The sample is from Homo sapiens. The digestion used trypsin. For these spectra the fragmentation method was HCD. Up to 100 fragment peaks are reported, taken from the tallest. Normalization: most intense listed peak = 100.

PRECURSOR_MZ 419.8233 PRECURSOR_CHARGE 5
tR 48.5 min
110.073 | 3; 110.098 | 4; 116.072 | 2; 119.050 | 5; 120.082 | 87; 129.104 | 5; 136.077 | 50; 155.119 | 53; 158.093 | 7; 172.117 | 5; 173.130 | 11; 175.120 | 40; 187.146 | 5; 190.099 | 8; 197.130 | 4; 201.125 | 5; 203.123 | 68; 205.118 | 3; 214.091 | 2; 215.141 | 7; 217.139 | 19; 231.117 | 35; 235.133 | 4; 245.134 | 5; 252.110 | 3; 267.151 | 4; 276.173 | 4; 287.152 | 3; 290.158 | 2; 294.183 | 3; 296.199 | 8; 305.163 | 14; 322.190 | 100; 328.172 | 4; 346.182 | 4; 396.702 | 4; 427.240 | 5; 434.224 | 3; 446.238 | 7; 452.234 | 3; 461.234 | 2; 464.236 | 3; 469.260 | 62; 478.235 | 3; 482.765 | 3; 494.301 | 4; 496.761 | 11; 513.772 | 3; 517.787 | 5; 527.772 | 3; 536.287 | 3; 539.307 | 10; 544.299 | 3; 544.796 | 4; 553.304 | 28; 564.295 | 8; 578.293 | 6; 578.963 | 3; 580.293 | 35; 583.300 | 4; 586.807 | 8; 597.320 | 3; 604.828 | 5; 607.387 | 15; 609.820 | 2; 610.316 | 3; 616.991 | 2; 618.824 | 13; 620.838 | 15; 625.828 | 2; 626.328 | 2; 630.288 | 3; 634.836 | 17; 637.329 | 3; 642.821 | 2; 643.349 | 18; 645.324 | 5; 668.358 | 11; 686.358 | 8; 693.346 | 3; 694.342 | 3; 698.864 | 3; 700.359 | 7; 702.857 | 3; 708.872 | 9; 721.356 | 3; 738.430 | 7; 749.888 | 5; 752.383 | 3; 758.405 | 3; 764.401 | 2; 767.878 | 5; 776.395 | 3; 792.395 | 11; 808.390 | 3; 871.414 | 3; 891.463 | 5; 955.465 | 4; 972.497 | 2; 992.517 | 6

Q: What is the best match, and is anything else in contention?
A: VMLTVFKHNHGAYQFFR
Certainty: 0.99

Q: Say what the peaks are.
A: 175.120 y1+; 322.190 y2+; 469.260 y3+; 235.133 y3++; 597.320 y4+; 702.857 y11++; 776.395 y12++; 231.117 b2+; 668.358 b12++; 749.888 b13++; 158.093 y1-NH3+; 305.163 y2-NH3+; 452.234 y3-NH3+; 580.293 y4-NH3+; 871.414 y7-NH3+; 630.288 y10-NH3++; 694.342 y11-NH3++; 767.878 y12-NH3++; 427.240 b4-H2O+; 203.123 a2+; 173.130 internal-TV-CO; 187.146 internal-LT-CO; 197.130 internal-LT-H2O; 201.125 internal-TV; 215.141 internal-LT; 217.139 internal-ML-CO; 245.134 internal-ML; 252.110 internal-HN; 276.173 internal-FK; 328.172 internal-MLT-H2O; 346.182 internal-MLT; 110.073 H immonium; 120.082 F immonium; 136.077 Y immonium

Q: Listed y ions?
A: y1, y2, y3, y4, y11 and y12.

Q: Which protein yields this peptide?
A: N-alpha-acetyltransferase 40 (NAA40, Q86UY6), residues 171 to 187.